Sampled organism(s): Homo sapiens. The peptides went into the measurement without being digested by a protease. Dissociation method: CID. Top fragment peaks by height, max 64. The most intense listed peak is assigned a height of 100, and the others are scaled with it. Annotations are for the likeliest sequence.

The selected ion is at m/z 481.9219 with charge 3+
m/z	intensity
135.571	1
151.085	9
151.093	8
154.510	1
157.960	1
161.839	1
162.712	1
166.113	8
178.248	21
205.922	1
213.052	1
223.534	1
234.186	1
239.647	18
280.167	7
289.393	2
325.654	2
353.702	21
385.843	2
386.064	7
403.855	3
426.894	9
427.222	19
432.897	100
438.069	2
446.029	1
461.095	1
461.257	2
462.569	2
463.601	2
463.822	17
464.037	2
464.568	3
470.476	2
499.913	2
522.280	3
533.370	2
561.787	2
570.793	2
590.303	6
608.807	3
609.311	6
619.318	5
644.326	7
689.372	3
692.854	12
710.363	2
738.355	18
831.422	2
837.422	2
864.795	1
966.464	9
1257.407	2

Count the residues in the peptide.
Residue count: 11.

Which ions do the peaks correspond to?
353.702: y5^2
239.647: y3^2
738.355: b6
966.464: b8
644.326: y10^2
609.311: b5
590.303: y4-NH3
689.372: y5-NH3
608.807: y9^2
522.280: b4
837.422: b7
561.787: b9^2
710.363: a6
461.257: y3-NH3

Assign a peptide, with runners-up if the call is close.
RAFFSEVERRF, probability 0.99

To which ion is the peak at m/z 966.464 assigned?
Ion b8 is the peak at m/z 966.464: the first 8 residues (RAFFSEVE), charge 1+.

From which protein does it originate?
Proliferation-associated protein 2G4 (PA2G4, Q9UQ80), residues 263 to 273.

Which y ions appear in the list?
y3, y5, y9 and y10.

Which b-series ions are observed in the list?
b4, b5, b6, b7, b8 and b9.